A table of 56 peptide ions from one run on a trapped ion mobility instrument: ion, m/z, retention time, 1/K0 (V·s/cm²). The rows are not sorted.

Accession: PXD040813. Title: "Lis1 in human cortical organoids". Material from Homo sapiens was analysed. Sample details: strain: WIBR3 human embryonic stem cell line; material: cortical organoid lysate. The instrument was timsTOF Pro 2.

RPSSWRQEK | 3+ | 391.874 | 3.5 min | 0.693
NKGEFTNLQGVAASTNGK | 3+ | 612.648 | 30.3 min | 0.865
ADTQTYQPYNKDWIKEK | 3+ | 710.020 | 32.5 min | 0.894
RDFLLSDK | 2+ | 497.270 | 24.9 min | 0.820
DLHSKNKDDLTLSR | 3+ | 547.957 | 13.7 min | 0.795
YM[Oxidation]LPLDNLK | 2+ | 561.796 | 51.3 min | 0.860
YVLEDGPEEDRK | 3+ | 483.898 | 19.9 min | 0.747
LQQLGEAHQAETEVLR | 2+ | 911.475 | 36.4 min | 1.107
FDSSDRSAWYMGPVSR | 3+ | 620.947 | 47.6 min | 0.796
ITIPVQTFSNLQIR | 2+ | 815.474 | 68.7 min | 1.029
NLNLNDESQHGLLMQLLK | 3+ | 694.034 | 69.2 min | 0.858
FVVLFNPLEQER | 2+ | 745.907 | 72.2 min | 0.956
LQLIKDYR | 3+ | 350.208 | 28.6 min | 0.669
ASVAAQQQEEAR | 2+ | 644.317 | 7.5 min | 0.907
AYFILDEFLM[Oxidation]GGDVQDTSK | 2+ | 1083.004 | 88.2 min | 1.162
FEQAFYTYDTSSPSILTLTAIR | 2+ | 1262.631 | 83.2 min | 1.272
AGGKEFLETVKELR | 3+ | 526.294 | 44.7 min | 0.823
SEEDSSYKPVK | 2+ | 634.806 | 7.3 min | 0.890
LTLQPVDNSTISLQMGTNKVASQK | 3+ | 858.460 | 54.9 min | 1.076
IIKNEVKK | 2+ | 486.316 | 1.8 min | 0.802
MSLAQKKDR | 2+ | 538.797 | 2.3 min | 0.849
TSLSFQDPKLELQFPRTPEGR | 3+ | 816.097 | 59.2 min | 0.994
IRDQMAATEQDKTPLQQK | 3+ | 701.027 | 20.8 min | 0.903
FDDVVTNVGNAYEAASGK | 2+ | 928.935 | 53.9 min | 1.079
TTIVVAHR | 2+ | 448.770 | 8.8 min | 0.779
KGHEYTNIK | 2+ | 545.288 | 3.9 min | 0.837
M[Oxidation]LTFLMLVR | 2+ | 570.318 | 72.8 min | 0.851
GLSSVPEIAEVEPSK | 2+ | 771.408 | 51.0 min | 0.996
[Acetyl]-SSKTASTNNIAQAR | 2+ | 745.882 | 13.0 min | 0.975
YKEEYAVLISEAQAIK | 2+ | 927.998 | 61.3 min | 1.104
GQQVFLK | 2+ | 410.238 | 18.6 min | 0.749
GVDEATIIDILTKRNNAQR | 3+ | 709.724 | 60.6 min | 0.921
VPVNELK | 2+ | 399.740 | 14.6 min | 0.733
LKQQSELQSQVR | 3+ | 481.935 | 12.6 min | 0.742
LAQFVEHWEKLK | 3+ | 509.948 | 45.4 min | 0.760
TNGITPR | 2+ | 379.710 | 5.8 min | 0.715
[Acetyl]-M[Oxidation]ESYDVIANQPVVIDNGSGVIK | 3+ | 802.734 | 70.8 min | 1.015
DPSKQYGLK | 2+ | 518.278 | 10.4 min | 0.849
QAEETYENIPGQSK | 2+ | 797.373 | 24.6 min | 0.987
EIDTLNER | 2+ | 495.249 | 16.9 min | 0.796
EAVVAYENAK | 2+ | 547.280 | 17.7 min | 0.837
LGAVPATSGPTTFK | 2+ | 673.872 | 37.5 min | 0.918
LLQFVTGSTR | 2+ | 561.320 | 43.5 min | 0.850
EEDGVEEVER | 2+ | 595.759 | 19.4 min | 0.879
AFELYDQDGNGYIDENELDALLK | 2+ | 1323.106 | 86.5 min | 1.285
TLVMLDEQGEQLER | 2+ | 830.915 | 50.6 min | 1.013
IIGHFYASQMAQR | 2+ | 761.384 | 34.2 min | 0.989
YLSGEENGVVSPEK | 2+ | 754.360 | 28.1 min | 0.955
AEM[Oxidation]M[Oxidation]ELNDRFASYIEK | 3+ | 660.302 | 45.6 min | 0.868
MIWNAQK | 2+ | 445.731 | 23.3 min | 0.734
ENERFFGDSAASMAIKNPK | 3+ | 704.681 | 39.8 min | 0.937
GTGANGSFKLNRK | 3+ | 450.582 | 7.5 min | 0.718
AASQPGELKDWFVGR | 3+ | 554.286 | 50.8 min | 0.767
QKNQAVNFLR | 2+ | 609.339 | 21.0 min | 0.884
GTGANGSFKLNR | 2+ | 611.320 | 12.6 min | 0.896
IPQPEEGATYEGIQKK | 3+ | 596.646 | 29.0 min | 0.844